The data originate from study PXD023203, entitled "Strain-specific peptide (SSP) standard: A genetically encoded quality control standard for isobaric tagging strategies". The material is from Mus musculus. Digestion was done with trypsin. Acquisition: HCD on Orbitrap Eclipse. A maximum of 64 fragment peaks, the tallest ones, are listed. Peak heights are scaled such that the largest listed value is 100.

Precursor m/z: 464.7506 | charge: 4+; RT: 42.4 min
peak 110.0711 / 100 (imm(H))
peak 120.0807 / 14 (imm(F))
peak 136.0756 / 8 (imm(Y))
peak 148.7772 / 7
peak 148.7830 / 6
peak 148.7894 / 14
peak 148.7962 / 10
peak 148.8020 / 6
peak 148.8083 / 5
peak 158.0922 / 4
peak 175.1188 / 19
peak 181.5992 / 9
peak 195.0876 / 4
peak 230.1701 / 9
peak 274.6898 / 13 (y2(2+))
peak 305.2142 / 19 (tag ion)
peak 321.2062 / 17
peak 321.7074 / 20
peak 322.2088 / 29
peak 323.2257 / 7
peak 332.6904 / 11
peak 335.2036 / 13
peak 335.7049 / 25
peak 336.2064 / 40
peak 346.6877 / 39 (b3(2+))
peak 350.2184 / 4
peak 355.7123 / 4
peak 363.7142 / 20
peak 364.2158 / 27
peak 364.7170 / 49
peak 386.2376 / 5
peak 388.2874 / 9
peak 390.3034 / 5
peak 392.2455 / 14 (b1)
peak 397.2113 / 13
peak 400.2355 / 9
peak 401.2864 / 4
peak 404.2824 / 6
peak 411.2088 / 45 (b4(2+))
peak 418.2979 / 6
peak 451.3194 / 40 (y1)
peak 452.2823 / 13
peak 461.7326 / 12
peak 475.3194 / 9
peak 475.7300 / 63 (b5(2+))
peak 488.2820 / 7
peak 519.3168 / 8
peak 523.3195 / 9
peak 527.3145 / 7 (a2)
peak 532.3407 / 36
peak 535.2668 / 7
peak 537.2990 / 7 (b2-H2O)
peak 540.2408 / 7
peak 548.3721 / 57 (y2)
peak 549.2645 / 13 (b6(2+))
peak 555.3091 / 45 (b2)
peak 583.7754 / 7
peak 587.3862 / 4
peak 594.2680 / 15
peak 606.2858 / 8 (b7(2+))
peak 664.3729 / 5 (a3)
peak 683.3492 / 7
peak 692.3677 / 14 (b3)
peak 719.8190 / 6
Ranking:
- (+304.21)-SYHEEFNPPK(+304.21), almost certain, 99%
Modifications: a TMTpro tag on the N-terminus and a TMTpro tag on K10
Molecular formula: C73[13C]14H128N16[15N]4O24
Bonds covered: 9 of 9
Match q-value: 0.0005
Source protein: Adenylate kinase 2, mitochondrial (Ak2, Q9WTP6)
Location: 151-160
Taxon: Mus musculus
Neutral mass: 1854.973 Da
Order taken from the database: none